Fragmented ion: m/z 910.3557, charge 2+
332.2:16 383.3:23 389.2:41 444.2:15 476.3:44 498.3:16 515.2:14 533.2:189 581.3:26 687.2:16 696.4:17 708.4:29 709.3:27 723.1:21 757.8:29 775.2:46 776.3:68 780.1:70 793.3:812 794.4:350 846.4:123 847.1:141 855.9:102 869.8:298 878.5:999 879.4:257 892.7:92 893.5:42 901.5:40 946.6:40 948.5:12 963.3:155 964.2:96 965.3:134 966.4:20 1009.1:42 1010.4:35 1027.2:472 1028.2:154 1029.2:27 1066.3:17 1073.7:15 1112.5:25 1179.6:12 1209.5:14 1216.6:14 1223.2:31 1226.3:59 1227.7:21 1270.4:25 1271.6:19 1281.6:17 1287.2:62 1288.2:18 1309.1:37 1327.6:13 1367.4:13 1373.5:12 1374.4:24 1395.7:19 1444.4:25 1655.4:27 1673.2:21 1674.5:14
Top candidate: M[Oxidation]GGGGAM[Dioxidation]NMGDPYGSGGQK, probability 50%; else M[Oxidation]GGGGAMNM[Dioxidation]GDPYGSGGQK, probability 40%
Too few site-determining ions to place the modification firmly.
Protein's organism: Homo sapiens
Neutral mass: 1818.697 Da
Fragment matches, taking the likeliest candidate:
y3	332.2
y4	389.2
y5	476.3
y6	533.2
y8-H2O	775.2
y8-NH3	776.3
y8	793.3
y8 isotope	794.4
y10	965.3
y10 isotope	966.4
b11-H2O	1009.1
b11-NH3	1010.4
b11	1027.2
b11 isotope	1028.2
b13-NH3	1270.4
b13-NH3 isotope	1271.6
b13	1287.2
b13 isotope	1288.2
y14	1444.4
b18-H2O	1655.4

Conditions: Organism: Homo sapiens. Experimental condition: strain: MCF-7; material: cells; extract: immunoprecipitate, in-gel trypsin digest. Enzyme: trypsin. The fragment scans are low resolution (about ±0.5 m/z).